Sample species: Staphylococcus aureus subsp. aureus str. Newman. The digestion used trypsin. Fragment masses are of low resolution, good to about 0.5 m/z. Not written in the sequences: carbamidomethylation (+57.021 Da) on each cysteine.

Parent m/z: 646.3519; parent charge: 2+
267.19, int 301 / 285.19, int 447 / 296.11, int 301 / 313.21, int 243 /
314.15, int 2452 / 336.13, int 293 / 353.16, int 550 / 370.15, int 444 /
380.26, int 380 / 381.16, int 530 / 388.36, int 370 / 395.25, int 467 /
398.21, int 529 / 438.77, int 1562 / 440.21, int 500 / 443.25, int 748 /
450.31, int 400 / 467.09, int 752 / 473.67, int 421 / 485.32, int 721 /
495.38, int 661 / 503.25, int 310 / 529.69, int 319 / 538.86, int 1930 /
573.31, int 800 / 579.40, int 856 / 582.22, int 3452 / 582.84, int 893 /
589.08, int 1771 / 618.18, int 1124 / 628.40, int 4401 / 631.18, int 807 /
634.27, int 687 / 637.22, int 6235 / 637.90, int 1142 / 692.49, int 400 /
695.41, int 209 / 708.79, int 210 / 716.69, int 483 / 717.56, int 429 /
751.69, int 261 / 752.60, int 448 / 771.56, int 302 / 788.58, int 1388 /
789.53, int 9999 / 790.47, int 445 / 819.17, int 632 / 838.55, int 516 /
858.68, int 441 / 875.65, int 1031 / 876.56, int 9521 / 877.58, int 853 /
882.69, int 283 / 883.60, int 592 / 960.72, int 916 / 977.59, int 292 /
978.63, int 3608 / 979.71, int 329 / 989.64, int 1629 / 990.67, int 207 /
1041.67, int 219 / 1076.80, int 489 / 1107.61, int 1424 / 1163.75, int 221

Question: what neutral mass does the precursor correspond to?
With 1.00728 as the proton mass, (m/z − 1.00728) × 2 = 1290.689 Da.

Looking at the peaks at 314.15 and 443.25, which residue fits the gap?
Observed 129.10, residue mass 129.04, matched to glutamate (E).

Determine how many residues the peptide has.
It contains 12 residues.

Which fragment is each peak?
314.15 (y2 +ER[+10.0083]), 443.25 (y3 +E), 579.40 (y4 +K[+8.0142]), 692.49 (y5 +L), 789.53 (y6 +P), 395.25 (y6++), 876.56 (y7 +S), 438.77 (y7++), 989.64 (y8 +L), 495.38 (y8++), 1076.80 (y9 +S), 538.86 (y9++), 1163.75 (y10 +S), 618.18 (y11++ +A), 503.25 (b6), 978.63 (b10), 1107.61 (b11 +E), 771.56 (y6-H2O), 285.19 (b4-H2O), 398.21 (b5-H2O), 485.32 (b6-H2O), 695.41 (b8-H2O), 960.72 (b10-H2O), 388.36 (a5), 582.22 (y10++ or b7-H2O), 637.22 (prec-H2O++), 790.47 (y6 M+1), 877.58 (y7 M+1), 979.71 (b10 M+1), 990.67 (y8 M+1)

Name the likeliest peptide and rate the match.
GASSLSPLK[+8.0142]EER[+10.0083], probability 99%

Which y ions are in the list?
y2, y3, y4, y5, y6, y7, y8, y9, y10 and y11.